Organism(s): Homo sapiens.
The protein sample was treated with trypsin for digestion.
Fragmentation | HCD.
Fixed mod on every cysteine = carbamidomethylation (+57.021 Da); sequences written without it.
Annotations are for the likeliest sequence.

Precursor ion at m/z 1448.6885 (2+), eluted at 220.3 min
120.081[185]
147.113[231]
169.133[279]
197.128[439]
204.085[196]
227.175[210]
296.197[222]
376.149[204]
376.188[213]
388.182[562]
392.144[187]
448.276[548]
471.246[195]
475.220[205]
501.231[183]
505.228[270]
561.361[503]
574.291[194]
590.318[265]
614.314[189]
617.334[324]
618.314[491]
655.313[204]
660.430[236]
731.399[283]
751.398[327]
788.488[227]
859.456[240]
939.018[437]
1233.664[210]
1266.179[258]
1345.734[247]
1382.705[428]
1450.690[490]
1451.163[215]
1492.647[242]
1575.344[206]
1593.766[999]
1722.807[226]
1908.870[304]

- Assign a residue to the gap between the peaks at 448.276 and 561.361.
  For a gap of 113.085, the match is leucine or isoleucine (L/I), with residue mass 113.084.

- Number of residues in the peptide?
  25 amino acid residues.

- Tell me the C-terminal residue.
  That is lysine (K).

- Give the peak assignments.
  147.113	y1 +K
448.276	y4 +STL
561.361	y5 +L
660.430	y6 +V
788.488	y7 +Q
1593.766	y14
1722.807	y15 +E
1908.870	y17 +GE
227.175	b2 +LL
471.246	b4 +ED
618.314	b5 +F
731.399	b6 +L
859.456	b7 +Q
590.318	a5
376.188	int(DFL)
392.144	int(EDF)
505.228	int(LEDF)
120.081	immonium F

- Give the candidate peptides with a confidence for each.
  #1 LLEDFLQEGEEPDEDDAYQVLSTLK	99%

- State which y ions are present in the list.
  y1, y4, y5, y6, y7, y14, y15 and y17.

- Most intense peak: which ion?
  Ion: y14. m/z: 1593.766. Corresponds to the last 14 residues (PDEDDAYQVLSTLK), charge 1+.